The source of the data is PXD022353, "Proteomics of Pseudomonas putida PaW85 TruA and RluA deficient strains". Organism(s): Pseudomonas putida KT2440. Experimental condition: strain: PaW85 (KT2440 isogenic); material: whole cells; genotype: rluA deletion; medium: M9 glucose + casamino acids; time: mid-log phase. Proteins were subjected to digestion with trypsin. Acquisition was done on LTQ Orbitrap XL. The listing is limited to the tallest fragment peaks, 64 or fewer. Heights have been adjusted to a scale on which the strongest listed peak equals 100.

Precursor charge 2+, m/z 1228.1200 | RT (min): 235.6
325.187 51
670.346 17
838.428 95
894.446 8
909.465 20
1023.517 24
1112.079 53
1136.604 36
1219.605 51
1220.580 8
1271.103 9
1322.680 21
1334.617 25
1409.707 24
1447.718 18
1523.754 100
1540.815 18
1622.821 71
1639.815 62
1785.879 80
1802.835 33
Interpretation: MTPLNLYVNSWLNAPAHTAWR (near certain, 99%)
Chemical formula: C113H167N31O29S | Error: -0.5 ppm | Intensity explained: 78% | Cleavages seen: 11 of 20 | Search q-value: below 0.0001 | From protein: Aldose-ketose isomerase (yihS, Q88P39) | Residues: 1-21 | Taxon: Pseudomonas putida | Observed mass: 2454.225 Da | Stretches of unproven order: M1-T2, P3-L6, P15-A16, H17-R21
Fragment annotation: internal PLN = 325.187, b6 = 670.346, y7 = 838.428, y8 = 909.465, y9 = 1023.517, y19^2+ = 1112.079, y10 = 1136.604, prec-NH3^2+ = 1219.605, y11 = 1322.680, y12 = 1409.707, y13 = 1523.754, y14 = 1622.821, b16 = 1785.879